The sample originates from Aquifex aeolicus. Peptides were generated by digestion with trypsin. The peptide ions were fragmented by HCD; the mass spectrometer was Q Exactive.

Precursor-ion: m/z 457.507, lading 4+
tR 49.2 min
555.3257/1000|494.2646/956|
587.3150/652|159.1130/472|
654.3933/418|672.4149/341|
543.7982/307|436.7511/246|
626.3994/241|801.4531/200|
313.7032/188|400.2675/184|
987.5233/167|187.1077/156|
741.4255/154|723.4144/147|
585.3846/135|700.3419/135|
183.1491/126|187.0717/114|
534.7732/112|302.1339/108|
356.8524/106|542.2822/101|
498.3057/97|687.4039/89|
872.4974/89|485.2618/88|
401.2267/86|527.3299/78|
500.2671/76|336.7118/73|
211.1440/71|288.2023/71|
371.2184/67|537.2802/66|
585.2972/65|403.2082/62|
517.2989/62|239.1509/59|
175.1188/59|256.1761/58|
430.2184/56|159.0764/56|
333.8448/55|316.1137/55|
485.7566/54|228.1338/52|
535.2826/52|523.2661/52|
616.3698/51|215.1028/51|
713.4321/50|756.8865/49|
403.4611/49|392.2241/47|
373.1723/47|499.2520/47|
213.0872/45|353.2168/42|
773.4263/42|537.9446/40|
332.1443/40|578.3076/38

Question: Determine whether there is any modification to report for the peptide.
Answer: The answer is no.

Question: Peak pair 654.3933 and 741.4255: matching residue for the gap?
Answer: Gap of 87.0322 observed, consistent with residue mass 87.0320 for serine (S).

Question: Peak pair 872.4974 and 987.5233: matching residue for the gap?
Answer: The residue matching the gap of 115.0259 is aspartate (D), residue mass 115.0269.

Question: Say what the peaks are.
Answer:
400.2675 → y3+
585.3846 → y5+
672.4149 → y6+
336.7118 → y6++
801.4531 → y7+
872.4974 → y8+
436.7511 → y8++
987.5233 → y9+
494.2646 → y9++
543.7982 → y10++
587.3150 → y11++
256.1761 → b2+
498.3057 → b4+
555.3257 → b5+
654.3933 → b6+
741.4255 → b7+
371.2184 → b7++
578.3076 → b11++
392.2241 → y7-H2O++
485.2618 → y9-H2O++
485.7566 → y9-NH3++
535.2826 → y10-NH3++
239.1509 → b2-NH3+
723.4144 → b7-H2O+
527.3299 → a5+
626.3994 → a6+
713.4321 → a7+
159.0764 → internal-EG-CO
159.1130 → internal-VS-CO
187.0717 → internal-EG
187.1077 → internal-VS
215.1028 → internal-VD
302.1339 → internal-SVD
316.1137 → internal-DAE
373.1723 → internal-EGVS

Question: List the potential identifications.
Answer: VRIEGVSVDAESGKPRK, confident

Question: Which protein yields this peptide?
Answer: Pyruvate carboxylase c-terminal domain (pycA, O67484), residues 516 to 532.

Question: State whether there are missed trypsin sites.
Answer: The enzyme failed to cut after R2 and R16, giving a count of 2.

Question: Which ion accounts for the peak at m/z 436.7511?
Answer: The peak at m/z 436.7511 is the ion y8++, which here means the last 8 residues (AESGKPRK), charge 2+.

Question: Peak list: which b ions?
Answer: b2, b4, b5, b6, b7 and b11.